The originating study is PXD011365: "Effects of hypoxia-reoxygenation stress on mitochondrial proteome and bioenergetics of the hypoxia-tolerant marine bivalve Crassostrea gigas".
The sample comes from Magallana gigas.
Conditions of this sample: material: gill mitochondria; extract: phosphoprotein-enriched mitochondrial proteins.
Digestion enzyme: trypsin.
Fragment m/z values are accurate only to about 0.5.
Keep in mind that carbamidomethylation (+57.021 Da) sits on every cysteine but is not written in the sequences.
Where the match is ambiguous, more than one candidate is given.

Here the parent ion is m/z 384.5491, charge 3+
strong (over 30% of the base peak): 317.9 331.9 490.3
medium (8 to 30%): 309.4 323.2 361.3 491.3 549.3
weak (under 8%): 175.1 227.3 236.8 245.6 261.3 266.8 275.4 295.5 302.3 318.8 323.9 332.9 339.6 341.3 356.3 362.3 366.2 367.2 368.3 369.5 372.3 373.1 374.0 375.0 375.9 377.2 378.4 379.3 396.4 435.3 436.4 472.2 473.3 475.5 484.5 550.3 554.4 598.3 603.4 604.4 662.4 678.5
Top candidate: ALHNLLEWR [confident, 99%]
PTMs: none
Elemental formula: C53H82N16O13
Bonds covered: 4 of 8
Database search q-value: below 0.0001
Neutral mass: 1150.625 Da
Order not shown by the fragments: A1-L2, H3-L5, W8-R9
Peak labels: 361.3 is y2, 490.3 is y3, 603.4 is y4, 302.3 is y4++, 484.5 is y7++, 549.3 is b5, 275.4 is b5++, 662.4 is b6, 331.9 is b6++, 396.4 is b7++, 472.2 is y3-H2O, 362.3 is y2 iso1, 473.3 is y3-H2O iso1, 491.3 is y3 iso1, 550.3 is b5 iso1, 604.4 is y4 iso1